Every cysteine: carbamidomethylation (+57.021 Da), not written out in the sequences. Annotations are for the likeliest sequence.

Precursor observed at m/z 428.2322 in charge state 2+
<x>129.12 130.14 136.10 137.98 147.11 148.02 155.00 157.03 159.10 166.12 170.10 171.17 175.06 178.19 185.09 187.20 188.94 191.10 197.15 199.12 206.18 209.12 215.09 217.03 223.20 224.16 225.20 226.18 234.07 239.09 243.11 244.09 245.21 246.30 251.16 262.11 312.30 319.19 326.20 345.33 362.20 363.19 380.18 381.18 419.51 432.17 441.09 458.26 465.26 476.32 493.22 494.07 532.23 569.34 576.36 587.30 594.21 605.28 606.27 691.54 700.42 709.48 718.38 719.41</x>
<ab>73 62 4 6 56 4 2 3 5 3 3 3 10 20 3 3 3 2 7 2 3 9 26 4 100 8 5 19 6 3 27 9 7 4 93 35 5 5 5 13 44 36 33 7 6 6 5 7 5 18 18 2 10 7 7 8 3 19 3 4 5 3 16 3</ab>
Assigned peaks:
129.12  y1-H2O
147.11  y1
223.20  a2
251.16  b2
262.11  y2
362.20  b3-H2O
363.19  y3
380.18  b3
381.18  b3 13C
458.26  y4-H2O
465.26  a4
476.32  y4
493.22  b4
494.07  b4 13C
576.36  b5-H2O
587.30  y5-H2O
605.28  y5
606.27  y5 13C
700.42  y6-H2O
709.48  b6
718.38  y6
719.41  y6 13C
Leading candidate: HLELTDK, firm
Modified residues: none
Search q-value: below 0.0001
Taxon: Mycolicibacterium smegmatis
Observed mass: 854.450 Da
Order taken from the database: none

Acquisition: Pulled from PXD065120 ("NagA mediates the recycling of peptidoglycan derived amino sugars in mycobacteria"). Material from Mycolicibacterium smegmatis was analysed. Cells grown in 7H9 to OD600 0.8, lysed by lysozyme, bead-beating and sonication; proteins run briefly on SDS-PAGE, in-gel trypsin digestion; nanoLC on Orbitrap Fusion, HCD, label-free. Conditions of this sample: material: whole cells; medium: Middlebrook 7H9; time: mid-exponential phase (OD600 0.8); genotype: wild type. The proteins were cleaved with trypsin. Instrument of acquisition: Orbitrap Fusion. Fragment tolerance: 0.5 m/z.